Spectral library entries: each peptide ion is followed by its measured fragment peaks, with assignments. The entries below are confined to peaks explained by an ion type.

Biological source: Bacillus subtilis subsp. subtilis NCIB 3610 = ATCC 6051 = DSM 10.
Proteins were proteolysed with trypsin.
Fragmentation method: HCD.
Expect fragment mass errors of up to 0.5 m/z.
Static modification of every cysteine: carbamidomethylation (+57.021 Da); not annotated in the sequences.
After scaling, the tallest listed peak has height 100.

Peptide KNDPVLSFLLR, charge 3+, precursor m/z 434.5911
1) (243.1,4) (b2)
2) (288.2,19) (y2)
3) (340.1,10) (b3-H2O)
4) (358.1,28) (b3)
5) (359.2,5) (b3 isotope)
6) (401.3,46) (y3)
7) (402.3,8) (y3 isotope)
8) (438.2,13) (b4-NH3)
9) (439.3,3) (b4-NH3 isotope)
10) (455.2,28) (b4)
11) (456.2,5) (b4 isotope)
12) (548.2,40) (y4)
13) (549.2,11) (y4 isotope)
14) (554.2,68) (b5)
15) (555.2,18) (b5 isotope)
16) (635.3,100) (y5)
17) (636.3,27) (y5 isotope)
18) (667.2,11) (b6)
19) (668.2,5) (b6 isotope)
20) (748.3,38) (y6)
21) (749.4,15) (y6 isotope)
22) (754.2,5) (b7)
Assignment confidence: 99%

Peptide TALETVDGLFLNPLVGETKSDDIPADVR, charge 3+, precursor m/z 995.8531
1) (274.2,100) (y2)
2) (286.1,33) (b3)
3) (397.1,10) (b4-H2O)
4) (415.2,17) (b4)
5) (498.2,21) (b5-H2O)
6) (499.1,8) (b5-H2O isotope)
7) (516.1,8) (b5)
8) (540.2,9) (y5-NH3)
9) (557.2,38) (y5)
10) (558.2,17) (y5 isotope)
11) (597.2,13) (b6-H2O)
12) (615.3,10) (b6)
13) (701.9,7) (y13++)
14) (785.4,9) (y7)
15) (787.3,9) (b8)
16) (856.3,17) (y16++)
17) (913.7,12) (y17++)
18) (970.5,12) (y18++ or y9-NH3)
19) (987.3,10) (y9)
Assignment confidence: 98%

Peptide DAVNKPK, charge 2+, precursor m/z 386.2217
1) (226.2,38) (y2-H2O)
2) (244.2,68) (y2)
3) (268.1,5) (b3-H2O)
4) (293.4,34) (y5++)
5) (328.9,23) (y6++)
6) (355.2,7) (y3-NH3)
7) (372.2,29) (y3)
8) (383.1,5) (b4-NH3)
9) (486.3,91) (y4)
10) (487.3,15) (y4 isotope)
11) (585.3,100) (y5)
12) (586.2,27) (y5 isotope)
13) (625.2,23) (b6)
14) (656.4,5) (y6)
Assignment confidence: 99%

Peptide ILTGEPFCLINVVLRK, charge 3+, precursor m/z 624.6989
1) (227.2,33) (b2)
2) (310.1,7) (b3-H2O)
3) (496.1,7) (b5-H2O)
4) (515.2,16) (y4)
5) (583.3,21) (a6)
6) (614.3,9) (y5)
7) (618.8,17) (parent-H2O+++)
8) (631.3,7) (y10++)
9) (680.0,100) (y11++)
10) (728.3,32) (y6)
11) (729.4,10) (y6 isotope)
12) (735.6,7) (y12-H2O++)
13) (772.8,14) (y13++)
14) (823.4,45) (y14++)
15) (841.5,20) (y7)
16) (880.1,22) (y15++)
17) (1114.6,16) (y9)
Assignment confidence: 99%

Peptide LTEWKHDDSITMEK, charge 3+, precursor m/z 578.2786
1) (215.1,68) (b2)
2) (258.1,80) (y2-H2O)
3) (276.2,72) (y2)
4) (326.2,23) (b3-H2O)
5) (407.1,51) (y3)
6) (508.1,85) (y4)
7) (509.1,32) (y4 isotope)
8) (513.4,19) (b8++)
9) (538.6,97) (y9++)
10) (540.8,47) (y13+++)
11) (547.6,15) (b9-H2O++)
12) (556.9,21) (b9++)
13) (572.5,23) (parent-H2O+++)
14) (602.4,56) (y10++)
15) (621.2,16) (y5)
16) (664.1,50) (b11++)
17) (695.3,49) (y11++)
18) (708.3,34) (y6)
19) (801.5,25) (y13-H2O++)
20) (823.3,26) (y7)
21) (938.4,52) (y8)
22) (1075.4,100) (y9)
23) (1076.4,73) (y9 isotope)
Assignment confidence: 99%